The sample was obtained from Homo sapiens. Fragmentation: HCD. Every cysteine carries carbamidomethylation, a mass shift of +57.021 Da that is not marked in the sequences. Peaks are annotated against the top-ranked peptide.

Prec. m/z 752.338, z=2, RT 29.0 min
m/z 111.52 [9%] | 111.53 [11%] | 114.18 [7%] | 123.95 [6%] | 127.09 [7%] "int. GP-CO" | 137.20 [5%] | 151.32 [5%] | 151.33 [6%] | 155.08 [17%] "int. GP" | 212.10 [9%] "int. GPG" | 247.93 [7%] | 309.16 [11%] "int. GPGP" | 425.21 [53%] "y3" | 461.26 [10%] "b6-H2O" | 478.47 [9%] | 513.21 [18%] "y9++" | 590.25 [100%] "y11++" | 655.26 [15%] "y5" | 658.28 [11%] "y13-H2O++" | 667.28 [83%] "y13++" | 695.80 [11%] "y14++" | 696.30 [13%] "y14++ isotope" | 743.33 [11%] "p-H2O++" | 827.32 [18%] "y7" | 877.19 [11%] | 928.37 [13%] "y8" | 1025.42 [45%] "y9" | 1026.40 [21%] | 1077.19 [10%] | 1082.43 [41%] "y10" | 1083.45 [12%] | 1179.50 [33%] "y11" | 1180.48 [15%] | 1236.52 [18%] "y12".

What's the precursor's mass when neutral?
1502.661 Da, found by subtracting 1.00728 from the m/z and multiplying the difference by 2.

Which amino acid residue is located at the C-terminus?
Arginine, R.

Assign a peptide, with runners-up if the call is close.
LGPGPGPTGDDDYSR
Certainty: 0.99

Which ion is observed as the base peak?
For m/z 590.25, the assignment is y11++: the last 11 residues (PGPTGDDDYSR), charge 2+.

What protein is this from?
Probable thioesterase PNKD (PNKD, Q8N490), residues 354 to 368.

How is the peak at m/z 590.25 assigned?
You are looking at y11++ at m/z 590.25, which corresponds to the last 11 residues (PGPTGDDDYSR), charge 2+.

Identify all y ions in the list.
y3, y5, y7, y8, y9, y10, y11, y12, y13 and y14.